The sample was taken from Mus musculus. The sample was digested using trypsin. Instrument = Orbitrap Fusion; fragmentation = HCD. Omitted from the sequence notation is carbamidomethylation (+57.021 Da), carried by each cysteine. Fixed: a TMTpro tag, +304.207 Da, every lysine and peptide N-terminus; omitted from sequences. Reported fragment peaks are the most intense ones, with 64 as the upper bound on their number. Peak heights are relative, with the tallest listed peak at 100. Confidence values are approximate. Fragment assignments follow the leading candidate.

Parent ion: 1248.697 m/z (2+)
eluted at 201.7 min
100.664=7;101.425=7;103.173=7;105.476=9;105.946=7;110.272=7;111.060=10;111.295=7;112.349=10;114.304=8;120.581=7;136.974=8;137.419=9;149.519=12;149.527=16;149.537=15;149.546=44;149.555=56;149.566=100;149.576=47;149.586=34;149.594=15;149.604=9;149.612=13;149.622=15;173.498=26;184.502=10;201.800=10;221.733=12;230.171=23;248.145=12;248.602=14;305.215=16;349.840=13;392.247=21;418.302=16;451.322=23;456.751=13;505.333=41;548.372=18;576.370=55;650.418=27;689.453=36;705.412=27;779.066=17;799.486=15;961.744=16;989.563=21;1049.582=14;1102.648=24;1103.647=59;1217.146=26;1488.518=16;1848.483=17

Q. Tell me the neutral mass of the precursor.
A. 2495.379 Da, from (m/z − 1.00728) × 2.

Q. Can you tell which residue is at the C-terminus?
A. Lysine, written K.

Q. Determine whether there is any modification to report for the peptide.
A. No, none.

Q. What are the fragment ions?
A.
451.32 → y1+ +K
650.42 → y3+ +AQ
1103.65 → y7+
392.25 → b1+ +S
505.33 → b2+ +L
576.37 → b3+ +A
705.41 → b4+ +E
989.56 → b7+ +GNL
1102.65 → b8+ +L
548.37 → a3+
305.22 → tag ion

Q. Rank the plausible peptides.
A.
#1 SLAEGNLLYQPQLDAQK 99%

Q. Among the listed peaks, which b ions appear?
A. b1, b2, b3, b4, b7 and b8.

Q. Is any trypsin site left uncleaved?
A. Zero.